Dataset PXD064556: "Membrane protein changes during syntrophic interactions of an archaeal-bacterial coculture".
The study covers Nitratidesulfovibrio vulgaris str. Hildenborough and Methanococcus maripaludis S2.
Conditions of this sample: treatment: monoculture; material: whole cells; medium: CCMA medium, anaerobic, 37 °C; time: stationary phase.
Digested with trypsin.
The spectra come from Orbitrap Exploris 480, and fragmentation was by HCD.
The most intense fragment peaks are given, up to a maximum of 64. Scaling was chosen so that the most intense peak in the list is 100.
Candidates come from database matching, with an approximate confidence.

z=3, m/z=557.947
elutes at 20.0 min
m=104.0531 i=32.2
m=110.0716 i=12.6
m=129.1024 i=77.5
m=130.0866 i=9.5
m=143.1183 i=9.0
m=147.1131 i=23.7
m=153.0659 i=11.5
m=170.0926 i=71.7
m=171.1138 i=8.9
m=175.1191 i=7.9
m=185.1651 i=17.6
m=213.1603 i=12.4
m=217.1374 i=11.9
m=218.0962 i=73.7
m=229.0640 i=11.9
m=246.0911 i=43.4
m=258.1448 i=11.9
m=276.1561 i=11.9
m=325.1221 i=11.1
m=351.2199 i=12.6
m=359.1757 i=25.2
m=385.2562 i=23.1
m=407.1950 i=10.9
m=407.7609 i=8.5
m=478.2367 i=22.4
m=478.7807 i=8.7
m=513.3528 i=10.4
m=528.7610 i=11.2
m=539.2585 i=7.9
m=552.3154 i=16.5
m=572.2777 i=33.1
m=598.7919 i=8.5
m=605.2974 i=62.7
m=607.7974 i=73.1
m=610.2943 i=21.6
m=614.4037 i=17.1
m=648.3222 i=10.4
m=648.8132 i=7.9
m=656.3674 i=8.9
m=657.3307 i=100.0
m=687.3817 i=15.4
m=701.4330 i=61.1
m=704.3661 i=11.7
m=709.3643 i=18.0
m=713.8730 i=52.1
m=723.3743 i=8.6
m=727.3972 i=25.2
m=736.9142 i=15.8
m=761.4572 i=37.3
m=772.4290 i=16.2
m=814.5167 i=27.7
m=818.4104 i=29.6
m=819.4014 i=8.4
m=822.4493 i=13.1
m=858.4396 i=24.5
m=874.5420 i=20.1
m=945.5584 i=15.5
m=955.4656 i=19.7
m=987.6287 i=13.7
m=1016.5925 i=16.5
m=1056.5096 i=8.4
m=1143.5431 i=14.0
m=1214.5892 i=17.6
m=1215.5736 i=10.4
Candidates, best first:
1) NMIVASTHNVPTMEK, confident, 99%
Intensity explained: 59% | Bonds covered: 12 of 14 | Protein's organism: Methanococcus maripaludis | Peptide ends: one end was not made by the enzyme | Stretches of unproven order: N1-M2, P11-T12
Peak assignments: 104.0531 is immonium M, 110.0716 is immonium H, 129.1024 is y1-H2O, 130.0866 is y1-NH3, 143.1183 is VA-CO internal, 147.1131 is y1, 171.1138 is VA internal, 185.1651 is IV-CO internal, 213.1603 is IV internal, 218.0962 is a2, 229.0640 is b2-NH3, 246.0911 is b2, 258.1448 is y2-H2O, 276.1561 is y2, 359.1757 is b3, 407.1950 is y3, 478.2367 is y8²⁺, 528.7610 is y9²⁺, 572.2777 is y10²⁺, 598.7919 is y11-H2O²⁺, 605.2974 is y5, 607.7974 is y11²⁺, 648.3222 is y12-H2O²⁺, 648.8132 is y12-NH3²⁺, 657.3307 is y12²⁺, 704.3661 is y6, 713.8730 is y13²⁺, 818.4104 is y7, 955.4656 is y8, 1056.5096 is y9, 1143.5431 is y10, 1214.5892 is y11